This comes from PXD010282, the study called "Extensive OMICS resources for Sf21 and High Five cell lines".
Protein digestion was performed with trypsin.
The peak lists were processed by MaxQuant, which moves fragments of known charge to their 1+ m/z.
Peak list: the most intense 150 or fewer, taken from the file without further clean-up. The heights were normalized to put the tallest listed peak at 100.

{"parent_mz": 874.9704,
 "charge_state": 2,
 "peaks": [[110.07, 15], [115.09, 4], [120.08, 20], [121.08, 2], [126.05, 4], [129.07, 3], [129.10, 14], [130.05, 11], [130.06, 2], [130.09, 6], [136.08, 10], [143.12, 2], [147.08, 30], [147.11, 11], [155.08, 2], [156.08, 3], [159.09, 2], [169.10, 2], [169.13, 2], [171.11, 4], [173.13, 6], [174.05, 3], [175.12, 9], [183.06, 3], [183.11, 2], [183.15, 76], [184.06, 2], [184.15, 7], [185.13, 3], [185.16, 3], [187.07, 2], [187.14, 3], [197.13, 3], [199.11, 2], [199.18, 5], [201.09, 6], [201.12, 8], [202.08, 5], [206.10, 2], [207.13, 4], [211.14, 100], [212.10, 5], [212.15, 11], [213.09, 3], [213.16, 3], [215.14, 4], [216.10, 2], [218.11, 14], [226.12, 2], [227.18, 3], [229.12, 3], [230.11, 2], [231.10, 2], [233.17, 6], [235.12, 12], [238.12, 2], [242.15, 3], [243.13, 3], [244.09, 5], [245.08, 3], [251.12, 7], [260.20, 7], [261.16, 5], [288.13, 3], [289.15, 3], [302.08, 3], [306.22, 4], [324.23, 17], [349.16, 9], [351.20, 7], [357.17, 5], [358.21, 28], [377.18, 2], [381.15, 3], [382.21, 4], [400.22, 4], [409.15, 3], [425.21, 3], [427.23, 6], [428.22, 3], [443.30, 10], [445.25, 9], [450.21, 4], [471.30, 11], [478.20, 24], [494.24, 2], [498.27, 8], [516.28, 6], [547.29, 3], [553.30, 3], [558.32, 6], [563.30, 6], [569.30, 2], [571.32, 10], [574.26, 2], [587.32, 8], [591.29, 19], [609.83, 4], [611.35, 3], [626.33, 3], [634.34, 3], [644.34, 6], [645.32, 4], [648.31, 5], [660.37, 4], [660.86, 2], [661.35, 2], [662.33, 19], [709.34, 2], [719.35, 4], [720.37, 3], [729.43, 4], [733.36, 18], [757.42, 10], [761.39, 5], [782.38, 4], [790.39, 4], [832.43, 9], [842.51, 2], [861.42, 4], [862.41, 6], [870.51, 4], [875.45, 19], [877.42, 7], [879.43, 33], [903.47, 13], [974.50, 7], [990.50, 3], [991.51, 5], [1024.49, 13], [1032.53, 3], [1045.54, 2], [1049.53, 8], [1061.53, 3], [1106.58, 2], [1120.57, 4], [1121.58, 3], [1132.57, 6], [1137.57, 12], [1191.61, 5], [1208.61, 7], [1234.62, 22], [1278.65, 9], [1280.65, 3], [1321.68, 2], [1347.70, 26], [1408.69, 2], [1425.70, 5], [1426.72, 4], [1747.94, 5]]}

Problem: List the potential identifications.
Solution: IPIFSAAGLPHNEIAAQ
How sure: confident
Lower-ranked matches: none in contention

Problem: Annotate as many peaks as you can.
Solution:
  110.07 imm. H
  120.08 imm. F
  121.08 imm. F M+1
  129.07 y(1)-H2O
  130.05 y(1)-NH3
  143.12 int(GL-CO)
  147.08 y(1)
  171.11 int(GL)
  183.15 a(2)
  184.15 a(2) M+1
  185.13 int(IA)
  201.09 y(2)-NH3
  211.14 b(2)
  212.10 int(SAA-H2O)
  212.15 b(2) M+1
  215.14 int(EI-CO)
  216.10 int(NE-CO)
  218.11 y(2)
  230.11 int(SAA)
  233.17 int(IF-CO)
  235.12 int(PH)
  242.15 int(AGL)
  243.13 int(EI)
  244.09 int(NE)
  261.16 int(IF)
  289.15 y(3)
  306.22 b(3)-H2O
  324.23 b(3)
  349.16 int(PHN)
  358.21 int(PIF)
  377.18 int(FSAA)
  381.15 int(HNE)
  428.22 int(NEIA)
  443.30 a(4)
  445.25 int(PIFS)
  471.30 b(4)
  478.20 int(PHNE)
  494.24 int(HNEI)
  516.28 int(PIFSA)
  558.32 b(5)
  587.32 int(PIFSAA)
  591.29 int(PHNEI)
  609.83 b(12)²⁺
  611.35 b(6)-H2O
  645.32 y(6)
  662.33 int(PHNEIA)
  729.43 a(8)
  757.42 b(8)
  761.39 y(15)-NH3²⁺
  782.38 y(7)
  842.51 a(9)
  861.42 y(8)-H2O
  862.41 y(8)-NH3
  870.51 b(9)
  879.43 y(8)
  974.50 y(9)-H2O
  1049.53 y(10)
  1120.57 y(11)
  1191.61 y(12)
  1278.65 y(13)
  1347.70 b(13)
  1408.69 y(14)-NH3
  1425.70 y(14)

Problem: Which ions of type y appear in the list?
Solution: y1, y2, y3, y6, y7, y8, y10, y11, y12, y13 and y14.

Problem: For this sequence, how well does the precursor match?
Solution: Calculated m/z: 874.9701; error: +0.3 ppm.

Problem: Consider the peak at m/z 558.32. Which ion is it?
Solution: The peak at m/z 558.32 is b(5): the first 5 residues (IPIFS), charge 1+.

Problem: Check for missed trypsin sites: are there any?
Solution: None were missed.